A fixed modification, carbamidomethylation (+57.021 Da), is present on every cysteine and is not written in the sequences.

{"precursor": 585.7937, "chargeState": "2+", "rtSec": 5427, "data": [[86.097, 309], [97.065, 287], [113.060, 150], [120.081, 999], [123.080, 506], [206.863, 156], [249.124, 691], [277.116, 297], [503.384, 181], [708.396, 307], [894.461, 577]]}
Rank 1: FEADYSGLLR
Certainty: 60%
Peak annotations: 86.097 (imm. L/I), 120.081 (imm. F), 249.124 (a2), 277.116 (b2), 708.396 (y6), 894.461 (y8)

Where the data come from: Biological source: Chlamydomonas reinhardtii. Sample details: material: soluble secretome of mating gametes; extract: SDS-PAGE gel slice, tryptic digest. Proteins were digested with trypsin. MS/MS acquired on Orbitrap Fusion.